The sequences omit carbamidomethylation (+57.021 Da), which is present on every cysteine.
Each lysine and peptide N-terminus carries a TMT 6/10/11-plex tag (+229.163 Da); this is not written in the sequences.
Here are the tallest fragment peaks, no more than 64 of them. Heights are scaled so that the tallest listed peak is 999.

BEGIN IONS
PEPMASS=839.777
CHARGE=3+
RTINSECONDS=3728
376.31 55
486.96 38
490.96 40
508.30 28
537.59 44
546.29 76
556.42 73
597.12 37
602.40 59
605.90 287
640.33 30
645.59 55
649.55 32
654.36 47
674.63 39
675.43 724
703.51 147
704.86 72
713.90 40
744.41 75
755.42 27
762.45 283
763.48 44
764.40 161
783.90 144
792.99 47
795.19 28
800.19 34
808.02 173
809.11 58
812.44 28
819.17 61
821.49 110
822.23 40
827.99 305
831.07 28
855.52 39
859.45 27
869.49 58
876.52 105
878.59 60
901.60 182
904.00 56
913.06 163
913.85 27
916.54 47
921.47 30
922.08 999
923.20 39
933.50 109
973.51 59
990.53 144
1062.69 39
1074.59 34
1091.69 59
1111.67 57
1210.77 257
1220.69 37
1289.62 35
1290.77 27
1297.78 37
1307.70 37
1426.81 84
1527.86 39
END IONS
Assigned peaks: 376.31 y1 | 675.43 y4 | 762.45 y5 | 876.52 y6 | 933.50 y7 | 990.53 y8 | 1091.69 y9 | 546.29 y9^2+ | 1220.69 y10 | 1307.70 y11 | 654.36 y11^2+ | 602.40 b4 | 703.51 b5 | 901.60 b7 | 1111.67 b9 | 1210.77 b10 | 605.90 b10^2+ | 1297.78 b11 | 649.55 b11^2+ | 1426.81 b12 | 713.90 b12^2+ | 1527.86 b13 | 764.40 b13^2+ | 792.99 b14^2+ | 821.49 b15^2+ | 878.59 b16^2+ | 922.08 b17^2+ | 744.41 y5-H2O | 916.54 y7-NH3 | 973.51 y8-NH3 | 1074.59 y9-NH3 | 1289.62 y11-H2O | 755.42 b13-H2O^2+ | 783.90 b14-H2O^2+ | 812.44 b15-H2O^2+ | 869.49 b16-H2O^2+ | 913.06 b17-H2O^2+ | 1062.69 b20-H2O^2+ | 763.48 y5 iso1 | 1290.77 y11-H2O iso1
Potential peptides:
1. PSSTTPTPLVSETGGNSPSDK	99%
Mods: only the fixed ones; Elemental formula: C101[13C]8H179N25[15N]2O40; Share of listed intensity explained: 78%; Bonds covered: 13 of 20; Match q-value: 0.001; Protein match: Glutamine and serine-rich protein 1 (QSER1, Q2KHR3); Location: 1195-1215; Taxon: Homo sapiens; Order not shown by the fragments: P1-T4, P6-T7, P8-L9, P18-D20

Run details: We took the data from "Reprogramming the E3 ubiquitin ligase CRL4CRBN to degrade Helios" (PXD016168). Sample source (organism): Homo sapiens. Digestion of the proteins employed trypsin. The fragmentation method was CID, and the measurements were made on Orbitrap Fusion Lumos. The fragment scans are low resolution (about ±0.5 m/z).